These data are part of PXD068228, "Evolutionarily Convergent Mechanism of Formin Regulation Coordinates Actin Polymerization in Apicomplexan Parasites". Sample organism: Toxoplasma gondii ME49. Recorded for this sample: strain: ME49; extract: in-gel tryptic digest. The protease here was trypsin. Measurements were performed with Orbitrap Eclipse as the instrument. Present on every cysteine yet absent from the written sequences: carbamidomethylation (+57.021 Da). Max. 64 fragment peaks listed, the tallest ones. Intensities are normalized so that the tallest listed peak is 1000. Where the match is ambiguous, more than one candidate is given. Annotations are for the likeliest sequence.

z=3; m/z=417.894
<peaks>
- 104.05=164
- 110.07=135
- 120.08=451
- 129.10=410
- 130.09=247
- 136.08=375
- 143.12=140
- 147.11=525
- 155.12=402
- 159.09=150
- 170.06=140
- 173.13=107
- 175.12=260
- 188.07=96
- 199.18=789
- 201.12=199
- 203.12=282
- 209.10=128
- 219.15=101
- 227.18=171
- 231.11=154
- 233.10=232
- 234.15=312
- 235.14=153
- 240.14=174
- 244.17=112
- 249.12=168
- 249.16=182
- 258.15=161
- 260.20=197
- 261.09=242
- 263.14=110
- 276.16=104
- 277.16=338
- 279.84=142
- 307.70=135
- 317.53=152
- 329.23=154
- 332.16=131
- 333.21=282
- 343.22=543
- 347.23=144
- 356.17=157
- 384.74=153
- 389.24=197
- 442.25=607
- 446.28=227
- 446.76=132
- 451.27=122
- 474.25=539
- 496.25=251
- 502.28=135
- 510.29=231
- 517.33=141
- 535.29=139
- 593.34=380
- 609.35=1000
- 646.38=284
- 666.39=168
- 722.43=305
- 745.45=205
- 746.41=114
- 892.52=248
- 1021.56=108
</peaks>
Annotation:
| m/z | ion |
|---|---|
| 104.05 | imm. M |
| 120.08 | imm. F |
| 129.10 | y1-H2O |
| 130.09 | y1-NH3 |
| 147.11 | y1 |
| 203.12 | a2 |
| 231.11 | b2 |
| 258.15 | y2-H2O |
| 276.16 | y2 |
| 332.16 | a3 |
| 389.24 | y3 |
| 446.76 | y7++ |
| 502.28 | y8-H2O++ |
| 517.33 | y4 |
| 646.38 | y5 |
| 745.45 | y6 |
| 892.52 | y7 |
| 1021.56 | y8 |
Best candidate: VMEFVEKLEK
Confidence: confident
Modifications: none
Calculated mass: 1250.6581 Da
Bond coverage: 8 of 9
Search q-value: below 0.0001
Protein match: Kelch repeat-containing protein (TGME49_229000, A0A125YP46)
Organism: Toxoplasma gondii
Order taken from the database: V1-M2